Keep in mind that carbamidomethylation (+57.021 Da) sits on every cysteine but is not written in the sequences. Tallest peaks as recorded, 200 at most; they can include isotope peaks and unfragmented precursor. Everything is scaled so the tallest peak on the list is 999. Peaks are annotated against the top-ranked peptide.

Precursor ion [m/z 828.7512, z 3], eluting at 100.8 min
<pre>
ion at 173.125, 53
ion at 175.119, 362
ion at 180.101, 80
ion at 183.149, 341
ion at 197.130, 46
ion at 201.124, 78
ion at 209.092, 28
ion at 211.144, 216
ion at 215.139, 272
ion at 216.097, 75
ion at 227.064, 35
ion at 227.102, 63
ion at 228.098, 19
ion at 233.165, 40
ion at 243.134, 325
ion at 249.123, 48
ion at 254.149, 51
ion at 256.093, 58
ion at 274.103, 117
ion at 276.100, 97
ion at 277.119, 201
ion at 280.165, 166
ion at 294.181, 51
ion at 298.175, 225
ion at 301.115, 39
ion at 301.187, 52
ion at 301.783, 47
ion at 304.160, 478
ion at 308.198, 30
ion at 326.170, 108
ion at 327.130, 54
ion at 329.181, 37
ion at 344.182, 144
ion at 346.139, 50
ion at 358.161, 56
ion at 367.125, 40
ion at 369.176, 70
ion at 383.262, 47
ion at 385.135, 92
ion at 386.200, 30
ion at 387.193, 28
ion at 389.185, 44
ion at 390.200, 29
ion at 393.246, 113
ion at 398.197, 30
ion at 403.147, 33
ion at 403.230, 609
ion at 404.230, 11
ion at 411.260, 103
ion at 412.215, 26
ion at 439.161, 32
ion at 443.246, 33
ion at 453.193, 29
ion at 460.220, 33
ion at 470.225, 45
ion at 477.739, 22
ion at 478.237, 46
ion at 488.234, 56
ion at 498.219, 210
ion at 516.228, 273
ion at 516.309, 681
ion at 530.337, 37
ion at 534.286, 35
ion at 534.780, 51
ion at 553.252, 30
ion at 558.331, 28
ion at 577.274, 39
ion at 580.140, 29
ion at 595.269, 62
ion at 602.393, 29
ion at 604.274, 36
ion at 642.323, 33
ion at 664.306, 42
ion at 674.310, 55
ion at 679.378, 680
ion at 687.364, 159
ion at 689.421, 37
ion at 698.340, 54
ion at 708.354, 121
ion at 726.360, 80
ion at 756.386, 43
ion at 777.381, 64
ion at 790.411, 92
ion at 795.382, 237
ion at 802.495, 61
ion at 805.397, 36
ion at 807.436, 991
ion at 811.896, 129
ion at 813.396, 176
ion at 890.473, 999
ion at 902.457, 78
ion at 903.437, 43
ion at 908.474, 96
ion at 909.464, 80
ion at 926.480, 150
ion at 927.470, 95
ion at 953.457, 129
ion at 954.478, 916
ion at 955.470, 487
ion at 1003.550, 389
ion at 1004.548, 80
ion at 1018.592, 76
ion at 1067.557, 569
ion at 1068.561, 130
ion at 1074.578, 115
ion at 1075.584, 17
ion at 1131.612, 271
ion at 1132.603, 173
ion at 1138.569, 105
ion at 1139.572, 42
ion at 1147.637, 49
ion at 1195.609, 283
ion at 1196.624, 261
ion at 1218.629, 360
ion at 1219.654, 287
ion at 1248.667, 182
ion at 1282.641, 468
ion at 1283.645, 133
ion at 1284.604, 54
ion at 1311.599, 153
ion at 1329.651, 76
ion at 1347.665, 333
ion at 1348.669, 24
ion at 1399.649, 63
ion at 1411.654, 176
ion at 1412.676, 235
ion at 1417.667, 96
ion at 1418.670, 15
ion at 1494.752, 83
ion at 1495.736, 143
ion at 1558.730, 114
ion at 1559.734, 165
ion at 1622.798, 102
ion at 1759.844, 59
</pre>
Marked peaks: 175.12 -> y1 | 304.16 -> y2 | 403.23 -> y3 | 516.31 -> y4 | 679.38 -> y5 | 807.44 -> y6 | 954.48 -> y7 | 477.74 -> y7++ | 1067.56 -> y8 | 534.29 -> y8++ | 1138.57 -> y9 | 1195.61 -> y10 | 1282.64 -> y11 | 1558.73 -> y13 | 243.13 -> b2 | 358.16 -> b3 | 516.23 -> b5 | 726.36 -> b7 | 813.40 -> b8 | 926.48 -> b9 | 1417.67 -> b14 | 386.20 -> y3-NH3 | 790.41 -> y6-NH3 | 890.47 -> y7-CH4SO | 1003.55 -> y8-CH4SO | 1131.61 -> y10-CH4SO | 1494.75 -> y13-CH4SO | 927.47 -> y16-H2O++ | 498.22 -> b5-H2O | 595.27 -> b6-H2O | 708.35 -> b7-H2O | 795.38 -> b8-H2O | 908.47 -> b9-H2O | 1399.65 -> b14-H2O | 215.14 -> a2 | 488.23 -> a5 | 183.15 -> internal PI-CO | 201.12 -> internal IS | 211.14 -> internal PI | 216.10 -> internal SGA | 249.12 -> internal FE-CO | 256.09 -> internal DGT-H2O | 274.10 -> internal DGT | 276.10 -> internal M[Oxidation]Q | 277.12 -> internal FE | 280.17 -> internal PIS-H2O | 298.18 -> internal PIS | 329.18 -> internal SGAI | 389.19 -> internal IM[Oxidation]Q | 390.20 -> internal LFE | 403.15 -> internal EDGT | 411.26 -> internal PISL | 439.16 -> internal M[Oxidation]QY | 460.22 -> internal AIM[Oxidation]Q | 558.33 -> internal PISLF | 687.36 -> internal PISLFE | 404.23 -> y3 M+1 | 1004.55 -> y8-CH4SO M+1 | 1068.56 -> y8 M+1 | 1139.57 -> y9 M+1 | 1283.65 -> y11 M+1 | 1418.67 -> b14 M+1 | 1559.73 -> y13 M+1
Best match: LEDGTPISLFESGAIM[Oxidation]QYLVER
Match confidence: confident, 99%
PTMs: oxidation on M16; Chemical formula: C110H174N26O37S; Precursor error: +2.6 ppm; Share of listed intensity explained: 69%; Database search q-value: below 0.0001; Measured neutral mass: 2483.232 Da; Residues whose order the peaks leave open: L1-E2, G4-T5, P6-I7, F10-E11

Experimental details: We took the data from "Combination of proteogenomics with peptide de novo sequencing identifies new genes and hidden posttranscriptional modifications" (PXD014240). Organism(s): Sordaria macrospora. Digestion was done with trypsin.